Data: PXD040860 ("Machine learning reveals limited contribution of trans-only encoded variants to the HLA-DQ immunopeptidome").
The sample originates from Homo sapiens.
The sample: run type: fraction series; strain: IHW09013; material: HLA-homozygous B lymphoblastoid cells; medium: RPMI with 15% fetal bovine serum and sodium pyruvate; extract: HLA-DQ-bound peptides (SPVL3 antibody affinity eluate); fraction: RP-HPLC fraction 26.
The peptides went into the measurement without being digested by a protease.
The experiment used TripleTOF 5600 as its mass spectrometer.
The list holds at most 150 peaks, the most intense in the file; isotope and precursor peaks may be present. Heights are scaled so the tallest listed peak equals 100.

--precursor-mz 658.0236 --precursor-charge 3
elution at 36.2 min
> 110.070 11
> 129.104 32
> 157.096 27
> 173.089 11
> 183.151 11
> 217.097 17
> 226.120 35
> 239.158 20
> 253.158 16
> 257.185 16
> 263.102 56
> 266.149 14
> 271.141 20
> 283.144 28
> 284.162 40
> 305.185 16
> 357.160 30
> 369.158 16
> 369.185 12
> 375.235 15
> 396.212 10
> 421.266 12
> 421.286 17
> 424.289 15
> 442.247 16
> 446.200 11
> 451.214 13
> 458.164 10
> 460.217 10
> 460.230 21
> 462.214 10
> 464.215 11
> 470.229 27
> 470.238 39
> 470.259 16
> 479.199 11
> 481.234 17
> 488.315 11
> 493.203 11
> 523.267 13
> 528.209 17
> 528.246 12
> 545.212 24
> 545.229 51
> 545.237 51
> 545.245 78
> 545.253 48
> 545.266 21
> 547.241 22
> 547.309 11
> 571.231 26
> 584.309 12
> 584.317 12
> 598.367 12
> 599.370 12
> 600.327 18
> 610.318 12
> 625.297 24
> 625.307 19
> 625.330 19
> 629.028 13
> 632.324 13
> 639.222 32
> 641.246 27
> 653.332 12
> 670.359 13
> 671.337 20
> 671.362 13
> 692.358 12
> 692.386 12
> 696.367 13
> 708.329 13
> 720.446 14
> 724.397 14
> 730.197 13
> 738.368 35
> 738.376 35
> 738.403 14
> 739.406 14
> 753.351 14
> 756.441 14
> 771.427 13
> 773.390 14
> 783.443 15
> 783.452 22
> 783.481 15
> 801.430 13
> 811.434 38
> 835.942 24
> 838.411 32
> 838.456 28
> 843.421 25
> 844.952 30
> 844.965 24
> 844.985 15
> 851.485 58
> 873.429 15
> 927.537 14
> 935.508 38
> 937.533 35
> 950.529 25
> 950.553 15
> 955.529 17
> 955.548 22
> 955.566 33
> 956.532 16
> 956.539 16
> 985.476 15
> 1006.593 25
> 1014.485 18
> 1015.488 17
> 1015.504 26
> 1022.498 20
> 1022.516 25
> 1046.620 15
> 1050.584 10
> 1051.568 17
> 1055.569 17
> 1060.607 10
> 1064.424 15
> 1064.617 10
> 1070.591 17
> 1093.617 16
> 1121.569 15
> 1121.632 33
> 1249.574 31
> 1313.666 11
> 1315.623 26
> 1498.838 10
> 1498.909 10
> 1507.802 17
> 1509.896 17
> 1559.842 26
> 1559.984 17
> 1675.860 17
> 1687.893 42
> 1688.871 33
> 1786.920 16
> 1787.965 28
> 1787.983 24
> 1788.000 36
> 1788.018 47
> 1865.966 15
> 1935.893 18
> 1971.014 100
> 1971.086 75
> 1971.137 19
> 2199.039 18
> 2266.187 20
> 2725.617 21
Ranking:
- SPVELREPNVLICFIDK - secure
Modified residues: none; Elemental formula: C89H146N22O26S; Theoretical neutral mass: 1971.0499 Da; Matched intensity: 16%; Cleavages seen: 9 of 16; Protein match: HLA class II histocompatibility antigen, DR alpha chain (HLA-DRA, P01903); Taxon: Homo sapiens; Neutral mass: 1971.049 Da; Residues whose order the peaks leave open: S1-P2, L5-E7, P8-N9, C13-F14, I15-K17
Peak labels:
y3	375.235
y5	625.297
y6	738.376
y7	851.485
y8	950.529
y13	1559.842
y14	1688.871
y14^2+	844.952
y15	1787.965
b3	284.162
b7	811.434
b9	1022.516
b10	1121.569
y1-H2O	129.104
y13-H2O^2+	771.427
y14-H2O^2+	835.942
b3-H2O	266.149
a2	157.096